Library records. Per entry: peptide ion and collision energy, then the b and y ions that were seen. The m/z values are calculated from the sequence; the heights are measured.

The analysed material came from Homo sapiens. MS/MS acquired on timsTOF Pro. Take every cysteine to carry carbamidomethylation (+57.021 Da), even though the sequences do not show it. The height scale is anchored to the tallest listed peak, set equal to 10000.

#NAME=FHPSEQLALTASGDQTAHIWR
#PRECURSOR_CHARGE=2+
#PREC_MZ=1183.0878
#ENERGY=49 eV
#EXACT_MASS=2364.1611
        mz          I assignment
    285.13       3235         b2
    361.20       6914         y2
    474.28       6914         y3
    598.26      10000         b5
    682.38       7061         y5
    726.32       7207         b6
    783.43       8384         y6
    839.40       3823         b7
    910.44       6914         b8
    911.48       7354         y7
   1023.53       8086         b9
   1083.53       3677         y9
   1170.57       3381        y10
   1195.61       7646        b11
   1241.60       3530        y11
   1342.65       5439        y12
   1526.77       3381        y14
//

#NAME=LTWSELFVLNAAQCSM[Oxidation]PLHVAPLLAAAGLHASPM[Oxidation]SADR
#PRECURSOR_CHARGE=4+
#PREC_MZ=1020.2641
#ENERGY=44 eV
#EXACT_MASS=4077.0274
        mz          I assignment
    401.22       5640         b3
    488.25       5000         b4
    494.22      10000       y9++
    579.27       6284      y11++
    617.29       5000         b5
    730.38       5386         b6
    779.34       5513         y7
    850.37       7822         y8
    877.45       6924         b7
    882.96       9487      y18++
    976.51       7178         b8
    987.43       8335         y9
   1001.02       9487      y20++
   1100.52       5000        y10
   1193.09       8589      b21++
   1303.14       3206      y25++
//

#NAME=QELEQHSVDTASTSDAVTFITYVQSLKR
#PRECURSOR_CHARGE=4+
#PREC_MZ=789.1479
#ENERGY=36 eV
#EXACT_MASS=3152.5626
        mz          I assignment
    371.19       5713         b3
    416.30       4675         y3
    476.23       4417       b8++
    497.79       6558       y8++
    500.24       3506         b4
    503.33       3960         y4
    554.33       6621       y9++
    584.27       4546      b10++
    619.79       4221      b11++
    627.86       1559      y10++
    631.39       4609         y5
    663.30       4675      b12++
    678.39       4934      y11++
    727.92       5713      y12++
    730.46      10000         y6
    763.44       2922      y13++
    765.35       1688         b6
    820.95       4285      y14++
    850.37       5322      b16++
    852.38       1818         b7
    864.47       3831      y15++
    893.52       2922         y7
    914.99       7144      y16++
    958.51       3311      y17++
    994.03       1624      y18++
    994.57       3442         y8
   1044.55       5649      y19++
   1066.48       1559         b9
   1102.07       6948      y20++
   1107.65       2661         y9
   1212.56        649      b22++
   1238.56        714        b11
   1254.72        779        y10
   1355.77        714        y11
//